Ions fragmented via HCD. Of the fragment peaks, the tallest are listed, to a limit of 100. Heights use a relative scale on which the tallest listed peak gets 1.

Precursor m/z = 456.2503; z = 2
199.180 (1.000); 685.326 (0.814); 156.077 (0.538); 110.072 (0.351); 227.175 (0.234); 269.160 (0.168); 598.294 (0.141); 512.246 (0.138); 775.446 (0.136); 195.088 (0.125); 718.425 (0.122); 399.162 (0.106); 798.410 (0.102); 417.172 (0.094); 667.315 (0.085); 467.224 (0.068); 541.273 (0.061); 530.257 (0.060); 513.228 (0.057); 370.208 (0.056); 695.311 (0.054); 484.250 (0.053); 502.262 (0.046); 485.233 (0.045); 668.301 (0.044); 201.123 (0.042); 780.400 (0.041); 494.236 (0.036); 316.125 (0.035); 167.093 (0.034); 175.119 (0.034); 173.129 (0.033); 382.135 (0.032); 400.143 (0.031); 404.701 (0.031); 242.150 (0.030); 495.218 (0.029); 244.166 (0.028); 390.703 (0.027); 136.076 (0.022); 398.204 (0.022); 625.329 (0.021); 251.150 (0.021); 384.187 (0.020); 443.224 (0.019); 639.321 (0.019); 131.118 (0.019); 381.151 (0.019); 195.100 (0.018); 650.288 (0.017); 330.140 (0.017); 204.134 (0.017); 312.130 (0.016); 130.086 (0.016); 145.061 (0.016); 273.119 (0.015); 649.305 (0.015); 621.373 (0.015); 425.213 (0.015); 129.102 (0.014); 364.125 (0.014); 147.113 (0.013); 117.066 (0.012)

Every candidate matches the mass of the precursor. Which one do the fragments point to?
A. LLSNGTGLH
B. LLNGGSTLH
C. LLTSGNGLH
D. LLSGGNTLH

Pick D, LLSGGNTLH. How many b and y ions does each candidate match? 7 for A, 6 for B, 5 for C and 9 for D.

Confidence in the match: confident
What each peak is:
  110.072 immonium H
  117.066 internal-SG-28
  145.061 internal-SG
  156.077 y1
  173.129 internal-LS-28
  199.180 a2
  201.123 internal-LS
  227.175 b2
  251.150 y2-18
  269.160 y2
  273.119 internal-GNT
  316.125 internal-SGGN
  330.140 internal-GGNT
  370.208 y3
  390.703 y8-18^2
  467.224 y4-17
  484.250 y4
  541.273 y5
  598.294 y6
  625.329 b7-18
  667.315 y7-18
  668.301 y7-17
  685.326 y7
  780.400 y8-18
  798.410 y8